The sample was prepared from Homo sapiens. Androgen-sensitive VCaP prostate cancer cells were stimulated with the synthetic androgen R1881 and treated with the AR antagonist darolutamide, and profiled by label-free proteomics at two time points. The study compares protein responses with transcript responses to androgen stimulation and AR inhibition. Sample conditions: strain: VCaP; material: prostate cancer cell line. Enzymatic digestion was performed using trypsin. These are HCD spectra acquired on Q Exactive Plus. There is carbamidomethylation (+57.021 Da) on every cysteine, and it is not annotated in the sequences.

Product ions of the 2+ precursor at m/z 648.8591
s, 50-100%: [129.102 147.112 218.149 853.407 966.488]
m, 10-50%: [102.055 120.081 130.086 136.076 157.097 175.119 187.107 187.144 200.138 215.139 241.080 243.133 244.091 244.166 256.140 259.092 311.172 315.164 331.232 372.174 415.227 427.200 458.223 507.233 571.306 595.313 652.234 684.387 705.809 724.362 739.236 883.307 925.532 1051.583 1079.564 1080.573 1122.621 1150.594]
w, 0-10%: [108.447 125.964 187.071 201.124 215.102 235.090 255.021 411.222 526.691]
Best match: [Formyl]-ARPELEELLAK
Reliability: 0.60
Assignments: 102.055 E immonium, 129.102 y1-H2O+, 130.086 y1-NH3+, 147.112 y1+, 200.138 y2-H2O+, 201.124 y2-NH3+, 215.139 int EL-CO, 218.149 y2+, 241.080 int EE-H2O, 243.133 int EL, 256.140 b2+, 259.092 int EE, 331.232 y3+, 372.174 int ELE, 427.200 b7++, 595.313 b5+, 684.387 y6-H2O+, 724.362 b6+, 853.407 b7+, 966.488 b8+, 1079.564 b9+, 1080.573 b9+ isotope, 1150.594 b10+